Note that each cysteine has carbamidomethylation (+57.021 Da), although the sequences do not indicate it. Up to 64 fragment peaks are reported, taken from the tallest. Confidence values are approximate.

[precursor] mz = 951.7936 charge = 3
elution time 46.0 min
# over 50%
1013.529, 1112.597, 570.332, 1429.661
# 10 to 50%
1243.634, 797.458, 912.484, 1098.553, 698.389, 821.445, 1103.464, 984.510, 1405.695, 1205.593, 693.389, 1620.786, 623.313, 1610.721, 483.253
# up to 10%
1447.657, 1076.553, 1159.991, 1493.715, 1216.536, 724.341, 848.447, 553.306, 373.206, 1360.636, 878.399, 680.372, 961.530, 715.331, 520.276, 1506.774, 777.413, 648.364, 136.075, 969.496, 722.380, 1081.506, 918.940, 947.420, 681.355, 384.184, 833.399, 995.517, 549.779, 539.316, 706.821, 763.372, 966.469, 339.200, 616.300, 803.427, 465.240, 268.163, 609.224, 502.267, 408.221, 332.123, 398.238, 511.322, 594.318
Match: VPASQPIQYNFDSYMVTDVQPGQLR
Confidence: 95%
Also possible: PVASQPIQYNFDSYMVTDVQPGQLR, probability 5%
PTMs: none
Molecular formula: C127H193N33O40S
Precursor mass error: -7.5 ppm
Bonds covered: 14 of 24
Protein match: cytochrome-c oxidase (PPAR00522_LOCUS13761, A0A7S0V2N7)
Labelled peaks (best match): {"y9": 1013.529, "y10": 1112.597, "y5": 570.332, "b13-H2O": 1429.661, "y11": 1243.634, "y7": 797.458, "y8": 912.484, "b10": 1098.553, "y6": 698.389, "b8": 821.445, "b9": 984.510, "b7": 693.389, "b14": 1610.721, "b5": 483.253, "y13": 1493.715, "y5-NH3": 553.306, "b12": 1360.636, "Imm-Y": 136.075, "y6-NH3": 681.355, "internal-PASQ": 384.184, "y9-H2O": 995.517, "internal-PIQYNF": 763.372, "internal-QPI": 339.200, "internal-PIQYN": 616.300, "b8-H2O": 803.427, "b5-H2O": 465.240, "b3": 268.163, "internal-PASQPI": 594.318}

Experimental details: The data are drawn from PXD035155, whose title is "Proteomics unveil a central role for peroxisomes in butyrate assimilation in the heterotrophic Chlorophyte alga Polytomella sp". The analysed material came from Polytomella sp. SAG 198.80. Sample details: strain: SAG 198.80; material: cells; medium: HAP medium with acetate (1 gC/L); time: exponential growth phase. The protein sample was treated with trypsin for digestion. Note that the instrument was Q Exactive HF.